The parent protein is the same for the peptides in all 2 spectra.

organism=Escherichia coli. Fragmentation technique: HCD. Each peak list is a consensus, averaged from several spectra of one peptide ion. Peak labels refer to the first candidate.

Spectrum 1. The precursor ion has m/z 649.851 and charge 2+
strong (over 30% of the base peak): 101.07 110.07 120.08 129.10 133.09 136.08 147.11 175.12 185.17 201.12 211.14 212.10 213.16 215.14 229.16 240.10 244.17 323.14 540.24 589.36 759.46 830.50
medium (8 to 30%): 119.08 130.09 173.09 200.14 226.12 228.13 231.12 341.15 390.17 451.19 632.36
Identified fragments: {"y1-H2O": 129.10, "y7": 759.46, "y8": 830.50, "y5": 589.36, "y1": 147.11, "a2": 212.10, "b2": 240.10, "b5": 540.24, "Q immonium": 101.07, "b3-H2O": 323.14, "y1-NH3": 130.09, "b4-H2O": 451.19, "b3": 341.15}
Sequences that fit:
1. E[-18.0106]QTQAAVSLLEK [0.99]

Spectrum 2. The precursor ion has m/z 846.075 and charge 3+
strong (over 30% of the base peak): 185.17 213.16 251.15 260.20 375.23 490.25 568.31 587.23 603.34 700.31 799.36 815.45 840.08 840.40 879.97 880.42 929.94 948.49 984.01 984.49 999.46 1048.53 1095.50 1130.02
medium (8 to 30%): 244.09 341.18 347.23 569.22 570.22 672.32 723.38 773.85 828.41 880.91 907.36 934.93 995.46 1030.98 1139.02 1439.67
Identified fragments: {"y2": 260.20, "y17++": 948.49, "p-NH3+++": 840.40, "y18++": 984.01, "b17++": 929.94, "y16++": 879.97, "y18++ M+1": 984.49, "b21-H2O++": 1130.02, "y15++": 815.45, "y19++": 1048.53, "b20++": 1095.50, "p-H2O+++": 840.08, "b14++": 773.85, "b18++": 995.46, "y3": 347.23, "b5": 570.22, "b21++": 1139.02, "b8": 907.36, "y13++": 723.38, "b19++": 1030.98}
Sequences that fit:
1. E[-18.0106]NSQEAHEAIRPSDVNVMAESLK [0.99]

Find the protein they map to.
DNA topoisomerase 1 (topA, P06612).

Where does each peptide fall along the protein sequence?
EQTQAAVSLLEK (252-263), ENSQEAHEAIRPSDVNVMAESLK (359-381).

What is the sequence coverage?
35 out of 865 residues (4%).